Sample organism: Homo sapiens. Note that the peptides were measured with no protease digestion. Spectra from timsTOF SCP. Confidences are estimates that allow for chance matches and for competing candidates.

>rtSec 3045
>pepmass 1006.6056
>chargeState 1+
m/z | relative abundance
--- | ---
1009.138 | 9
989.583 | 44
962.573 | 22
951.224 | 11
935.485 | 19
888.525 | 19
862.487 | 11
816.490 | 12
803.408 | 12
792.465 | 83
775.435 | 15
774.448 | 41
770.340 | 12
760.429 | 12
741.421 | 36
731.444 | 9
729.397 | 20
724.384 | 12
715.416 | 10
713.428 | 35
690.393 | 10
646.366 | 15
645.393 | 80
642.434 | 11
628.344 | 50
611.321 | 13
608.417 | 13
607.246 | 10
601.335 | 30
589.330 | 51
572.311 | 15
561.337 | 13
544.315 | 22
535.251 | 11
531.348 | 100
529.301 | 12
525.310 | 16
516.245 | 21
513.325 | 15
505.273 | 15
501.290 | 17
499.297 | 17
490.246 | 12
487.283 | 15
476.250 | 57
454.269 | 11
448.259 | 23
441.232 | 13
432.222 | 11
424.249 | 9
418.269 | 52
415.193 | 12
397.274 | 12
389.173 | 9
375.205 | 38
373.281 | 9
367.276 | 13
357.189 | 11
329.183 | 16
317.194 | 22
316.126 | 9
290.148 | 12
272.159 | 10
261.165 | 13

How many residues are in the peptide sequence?
The peptide has 9 residues.

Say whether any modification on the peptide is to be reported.
No modifications to list.

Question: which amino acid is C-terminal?
Lysine (K)

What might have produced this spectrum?
TLFNLGLTK [very high]

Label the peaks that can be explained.
int. GLT 272.159
int. LFN 375.205
y(4) 418.269
int. FNLG 432.222
a(4) 448.259
b(4) 476.250
y(5)-18 513.325
y(5) 531.348
a(5) 561.337
b(5)-17 572.311
b(5) 589.330
b(6)-18 628.344
y(6) 645.393
b(6) 646.366
b(7)-18 741.421
y(7)-18 774.448
y(7)-17 775.435
y(7) 792.465
y(8)-17 888.525
parent-17 989.583

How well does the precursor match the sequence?
Theoretical m/z 1006.5932; mass error +12.4 ppm.

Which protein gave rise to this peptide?
Coiled-coil domain-containing protein 138 (CCDC138, Q96M89), residues 647 to 655.